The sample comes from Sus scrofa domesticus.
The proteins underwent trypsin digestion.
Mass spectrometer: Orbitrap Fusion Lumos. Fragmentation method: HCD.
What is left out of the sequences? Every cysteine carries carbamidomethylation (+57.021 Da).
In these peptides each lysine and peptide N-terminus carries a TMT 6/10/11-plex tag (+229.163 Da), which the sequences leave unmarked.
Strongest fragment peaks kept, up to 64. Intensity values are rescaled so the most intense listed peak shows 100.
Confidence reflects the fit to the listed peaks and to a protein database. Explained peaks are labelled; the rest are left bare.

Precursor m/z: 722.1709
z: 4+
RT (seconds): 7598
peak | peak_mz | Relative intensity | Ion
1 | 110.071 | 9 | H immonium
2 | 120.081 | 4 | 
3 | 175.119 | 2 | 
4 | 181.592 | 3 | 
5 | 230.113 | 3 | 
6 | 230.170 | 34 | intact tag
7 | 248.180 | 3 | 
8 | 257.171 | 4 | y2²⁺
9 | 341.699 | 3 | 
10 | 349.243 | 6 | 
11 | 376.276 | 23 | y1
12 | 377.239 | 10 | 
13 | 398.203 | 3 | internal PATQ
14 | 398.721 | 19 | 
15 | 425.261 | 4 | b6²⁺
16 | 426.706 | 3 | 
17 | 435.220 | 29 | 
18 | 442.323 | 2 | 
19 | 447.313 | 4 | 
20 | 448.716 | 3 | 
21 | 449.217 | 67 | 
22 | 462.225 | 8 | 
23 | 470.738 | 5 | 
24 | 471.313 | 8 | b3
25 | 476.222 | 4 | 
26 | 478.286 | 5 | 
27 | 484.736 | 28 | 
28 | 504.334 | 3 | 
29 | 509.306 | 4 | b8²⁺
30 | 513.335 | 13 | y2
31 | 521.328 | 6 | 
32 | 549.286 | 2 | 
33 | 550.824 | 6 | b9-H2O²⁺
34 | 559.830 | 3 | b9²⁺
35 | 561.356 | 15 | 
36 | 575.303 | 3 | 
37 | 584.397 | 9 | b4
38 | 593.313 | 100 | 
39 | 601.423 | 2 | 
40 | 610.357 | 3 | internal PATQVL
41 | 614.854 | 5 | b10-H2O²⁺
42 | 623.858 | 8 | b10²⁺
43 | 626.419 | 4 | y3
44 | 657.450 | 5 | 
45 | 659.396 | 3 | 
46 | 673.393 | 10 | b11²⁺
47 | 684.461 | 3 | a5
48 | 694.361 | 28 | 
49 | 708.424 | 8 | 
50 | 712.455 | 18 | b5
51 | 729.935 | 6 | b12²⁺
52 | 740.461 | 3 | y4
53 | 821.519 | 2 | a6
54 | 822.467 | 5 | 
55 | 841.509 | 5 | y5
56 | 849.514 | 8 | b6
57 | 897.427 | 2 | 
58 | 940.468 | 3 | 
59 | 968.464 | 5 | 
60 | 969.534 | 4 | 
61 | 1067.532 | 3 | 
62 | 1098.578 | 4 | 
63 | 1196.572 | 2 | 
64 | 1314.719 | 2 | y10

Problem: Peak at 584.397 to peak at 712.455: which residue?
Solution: The gap is 128.058, which matches glutamine (Q), residue mass 128.059.

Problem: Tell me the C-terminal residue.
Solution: Residue: lysine (K).

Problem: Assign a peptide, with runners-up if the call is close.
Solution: GLAIQHPATQVLIGTDSITNLHK
Match probability: 0.99
Other candidates: -

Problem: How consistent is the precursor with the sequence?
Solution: The theoretical m/z is 722.1708, which gives an error of +0.2 ppm.

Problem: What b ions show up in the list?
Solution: b3, b4, b5, b6, b8, b9, b10, b11 and b12.

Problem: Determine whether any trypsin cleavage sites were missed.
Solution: Missed sites: 0.

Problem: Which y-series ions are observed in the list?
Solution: y1, y2, y3, y4, y5 and y10.